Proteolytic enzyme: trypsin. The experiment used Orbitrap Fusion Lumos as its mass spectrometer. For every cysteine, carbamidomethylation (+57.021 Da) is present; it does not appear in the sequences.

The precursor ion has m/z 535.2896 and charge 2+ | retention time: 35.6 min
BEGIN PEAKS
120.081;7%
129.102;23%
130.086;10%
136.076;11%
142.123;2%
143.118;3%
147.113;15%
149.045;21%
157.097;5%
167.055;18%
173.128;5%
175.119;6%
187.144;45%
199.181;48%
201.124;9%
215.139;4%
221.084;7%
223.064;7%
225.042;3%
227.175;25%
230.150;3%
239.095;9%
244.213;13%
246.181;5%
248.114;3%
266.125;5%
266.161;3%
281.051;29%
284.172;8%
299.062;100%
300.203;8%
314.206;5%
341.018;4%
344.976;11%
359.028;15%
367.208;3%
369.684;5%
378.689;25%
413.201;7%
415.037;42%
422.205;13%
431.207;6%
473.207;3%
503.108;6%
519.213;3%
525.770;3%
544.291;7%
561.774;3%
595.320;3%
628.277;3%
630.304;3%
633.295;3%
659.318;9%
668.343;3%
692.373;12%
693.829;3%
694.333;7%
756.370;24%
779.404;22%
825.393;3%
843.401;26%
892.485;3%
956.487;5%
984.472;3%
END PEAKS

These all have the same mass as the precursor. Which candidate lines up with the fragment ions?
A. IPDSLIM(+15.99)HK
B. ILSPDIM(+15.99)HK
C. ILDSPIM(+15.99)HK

Option: B; peptide: ILSPDIM(+15.99)HK.

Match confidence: confident
Peaks accounted for: 147.113 -> y1, 284.172 -> y2, 431.207 -> y3, 544.291 -> y4, 659.318 -> y5, 756.370 -> y6, 378.689 -> y6^2, 843.401 -> y7, 422.205 -> y7^2, 956.487 -> y8, 227.175 -> b2, 314.206 -> b3, 129.102 -> y1-18, 130.086 -> y1-17, 266.161 -> y2-18, 367.208 -> y3-64, 595.320 -> y5-64, 692.373 -> y6-64, 369.684 -> y6-18^2, 779.404 -> y7-64, 825.393 -> y7-18, 413.201 -> y7-18^2, 892.485 -> y8-64, 199.181 -> a2, 473.207 -> internal PDIM(+15.99)